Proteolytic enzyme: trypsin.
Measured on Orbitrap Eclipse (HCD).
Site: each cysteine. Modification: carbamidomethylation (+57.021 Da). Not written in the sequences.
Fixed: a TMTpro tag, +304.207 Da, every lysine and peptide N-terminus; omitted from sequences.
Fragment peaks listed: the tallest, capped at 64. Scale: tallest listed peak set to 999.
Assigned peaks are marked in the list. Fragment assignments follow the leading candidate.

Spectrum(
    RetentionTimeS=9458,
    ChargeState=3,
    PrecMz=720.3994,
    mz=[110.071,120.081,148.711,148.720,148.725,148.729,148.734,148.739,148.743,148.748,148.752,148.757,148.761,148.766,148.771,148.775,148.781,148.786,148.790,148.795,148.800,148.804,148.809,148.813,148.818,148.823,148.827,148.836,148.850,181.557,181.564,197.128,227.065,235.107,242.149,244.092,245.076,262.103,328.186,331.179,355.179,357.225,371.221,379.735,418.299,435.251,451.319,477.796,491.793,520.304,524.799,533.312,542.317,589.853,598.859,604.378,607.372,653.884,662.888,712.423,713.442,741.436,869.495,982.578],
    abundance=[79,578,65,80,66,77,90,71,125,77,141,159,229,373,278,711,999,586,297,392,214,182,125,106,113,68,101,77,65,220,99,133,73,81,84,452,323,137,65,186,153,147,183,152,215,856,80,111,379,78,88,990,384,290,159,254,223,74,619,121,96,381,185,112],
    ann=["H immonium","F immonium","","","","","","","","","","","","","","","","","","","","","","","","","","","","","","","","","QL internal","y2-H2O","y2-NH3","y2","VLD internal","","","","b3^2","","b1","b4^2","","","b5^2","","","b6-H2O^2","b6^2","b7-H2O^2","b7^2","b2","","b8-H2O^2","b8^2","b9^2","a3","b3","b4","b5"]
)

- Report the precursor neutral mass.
  With 1.00728 as the proton mass, (m/z − 1.00728) × 3 = 2158.176 Da.

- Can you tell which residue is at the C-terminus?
  Aspartate, symbol D.

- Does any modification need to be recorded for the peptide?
  None to report.

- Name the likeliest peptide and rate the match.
  LWHQLTLQVLDFVQD [very high, 99%]

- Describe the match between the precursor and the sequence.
  The mass error is +0.8 ppm, as the calculated m/z is 720.3989.

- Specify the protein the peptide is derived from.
  26S proteasome non-ATPase regulatory subunit 13 (PSMD13, Q9UNM6), residues 33 to 47.

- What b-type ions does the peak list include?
  b1, b2, b3, b4, b5, b6, b7, b8 and b9.

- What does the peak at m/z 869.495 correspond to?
  The m/z 869.495 peak is b4, meaning the first 4 residues (LWHQ), charge 1+.